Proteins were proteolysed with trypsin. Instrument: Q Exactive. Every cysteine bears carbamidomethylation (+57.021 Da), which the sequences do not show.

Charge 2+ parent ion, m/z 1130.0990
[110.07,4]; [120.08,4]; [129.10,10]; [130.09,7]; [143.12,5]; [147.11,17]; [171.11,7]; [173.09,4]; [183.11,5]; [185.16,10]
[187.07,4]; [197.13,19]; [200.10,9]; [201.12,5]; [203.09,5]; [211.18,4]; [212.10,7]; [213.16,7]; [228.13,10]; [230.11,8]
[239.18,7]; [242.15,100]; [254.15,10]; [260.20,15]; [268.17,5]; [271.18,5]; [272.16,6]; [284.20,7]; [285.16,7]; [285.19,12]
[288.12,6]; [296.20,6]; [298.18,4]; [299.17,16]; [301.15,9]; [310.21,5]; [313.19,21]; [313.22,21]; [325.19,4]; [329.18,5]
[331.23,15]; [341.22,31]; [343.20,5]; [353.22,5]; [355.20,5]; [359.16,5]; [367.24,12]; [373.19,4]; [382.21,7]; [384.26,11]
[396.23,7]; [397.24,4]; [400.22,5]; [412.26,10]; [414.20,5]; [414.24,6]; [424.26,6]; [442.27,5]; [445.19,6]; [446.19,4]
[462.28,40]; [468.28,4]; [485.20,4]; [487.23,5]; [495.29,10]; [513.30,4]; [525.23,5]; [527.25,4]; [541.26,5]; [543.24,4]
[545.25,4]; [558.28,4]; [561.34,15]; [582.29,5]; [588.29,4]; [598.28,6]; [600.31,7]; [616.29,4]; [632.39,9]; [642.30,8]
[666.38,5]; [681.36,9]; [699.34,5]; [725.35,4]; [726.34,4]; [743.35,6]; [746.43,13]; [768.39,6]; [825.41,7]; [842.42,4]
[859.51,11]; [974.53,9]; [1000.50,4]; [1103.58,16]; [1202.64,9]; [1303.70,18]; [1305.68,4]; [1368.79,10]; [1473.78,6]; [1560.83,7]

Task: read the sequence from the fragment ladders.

Since the precursor at m/z 1130.0990 has charge 2+, its neutral mass is 2258.183 Da.

y series | from C-terminus | start H2O + H+ (19.018):
y1 147.11: +128.09 = K
y2 260.20: +113.09 = L/I
y3 331.23: +71.03 = A
y4 462.28: +131.05 = M
y5 561.34: +99.06 = V
y6 632.39: +71.05 = A
y7 746.43: +114.04 = N
y8 859.51: +113.08 = L/I
y9 974.53: +115.02 = D
y10 1103.58: +129.05 = E
y11 1202.64: +99.06 = V
y12 1303.70: +101.06 = T
y(n) 1560.83: +257.13 = possibly A + W, or E + K, or R + T
Remainder from the last y ion to MH+: 698.36 = a gap that this step does not resolve

From the N-terminus, the b series, with one proton (1.007) as its origin:
b(n) 242.15: +241.14 = possibly L/I + Q
b(n) 341.22: +99.07 = V
b(n) 412.26: +71.04 = A
b(n) 513.30: +101.04 = T

Between the cleavages of b 513.30 and y 1560.83, by the precursor mass: 186.07 = possibly W, or A + D, or E + G

These steps get as far as [gap 241.14]VAT[gap 186.07][gap 257.13]TVEDLNAVMALK, leaving the gaps open. L stands for leucine or isoleucine, which have the same mass.

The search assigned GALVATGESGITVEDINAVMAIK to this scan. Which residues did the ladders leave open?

Gap 241.14 -> GAL (241.143)
Gap 186.07 -> GE (186.064)
Gap 257.13 -> SGI (257.138)
The peptide's calculated mass is 2258.183 Da.

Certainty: near certain
Matched peaks: y(1)-H2O 129.10, y(1)-NH3 130.09, int VA-CO 143.12, y(1) 147.11, int VA 171.11, int AT 173.09, int TV-H2O 183.11, int LV-CO 185.16, int GE 187.07, int TV 201.12, int MA 203.09, int ATG-H2O 212.10, int LV 213.16, int IN 228.13, int ATG 230.11, b(3) 242.15, int VAT-H2O 254.15, y(2) 260.20, int VAT 272.16, int ALV 284.20, int NAV 285.16, int TGE 288.12, int INA 299.17, y(3)-H2O 313.22, int VATG 329.18, y(3) 331.23, b(4) 341.22, int ATGE 359.16, int AVMA 373.19, a(5) 384.26, b(5) 412.26, int TVED 445.19, y(4) 462.28, b(6)-H2O 495.29, b(6) 513.30, y(5) 561.34, y(6) 632.39, b(8)-H2O 681.36, y(7) 746.43, b(9)-H2O 768.39, b(10)-H2O 825.41, y(8) 859.51, y(9) 974.53, y(10) 1103.58, y(11) 1202.64, y(12) 1303.70, y(14) 1473.78, y(15) 1560.83